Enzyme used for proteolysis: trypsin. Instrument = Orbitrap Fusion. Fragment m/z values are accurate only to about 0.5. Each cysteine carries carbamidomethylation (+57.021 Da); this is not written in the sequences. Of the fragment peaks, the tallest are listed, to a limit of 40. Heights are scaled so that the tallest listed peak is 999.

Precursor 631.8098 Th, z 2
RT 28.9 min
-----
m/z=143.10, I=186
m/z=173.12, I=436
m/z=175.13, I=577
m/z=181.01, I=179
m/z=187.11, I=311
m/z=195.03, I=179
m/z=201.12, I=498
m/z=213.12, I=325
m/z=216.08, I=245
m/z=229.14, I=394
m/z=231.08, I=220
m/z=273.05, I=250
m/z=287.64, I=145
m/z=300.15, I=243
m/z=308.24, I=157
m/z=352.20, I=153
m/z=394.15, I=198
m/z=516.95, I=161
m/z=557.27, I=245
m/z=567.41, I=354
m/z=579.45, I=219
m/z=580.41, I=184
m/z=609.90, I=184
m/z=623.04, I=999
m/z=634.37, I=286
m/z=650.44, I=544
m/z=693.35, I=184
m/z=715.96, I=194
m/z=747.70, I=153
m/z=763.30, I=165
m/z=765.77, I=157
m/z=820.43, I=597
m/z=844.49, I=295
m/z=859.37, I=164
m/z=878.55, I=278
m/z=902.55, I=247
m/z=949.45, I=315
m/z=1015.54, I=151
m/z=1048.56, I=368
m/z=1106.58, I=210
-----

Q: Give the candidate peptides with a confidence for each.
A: ETISEEGWRR
ID confidence: confident, 99%

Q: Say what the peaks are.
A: 175.13 -> y1, 213.12 -> b2-H2O, 231.08 -> b2, 352.20 -> y5++, 516.95 -> y8++, 557.27 -> y4-NH3, 567.41 -> y9++, 623.04 -> prec-H2O++, 1015.54 -> y8-NH3

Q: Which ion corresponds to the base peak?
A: At m/z 623.04: prec-H2O++, corresponding to the whole peptide after loss of water.

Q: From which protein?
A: Short-chain dehydrogenase/reductase SDR (MSMEI_2476, I7G8P9), residues 197 to 206.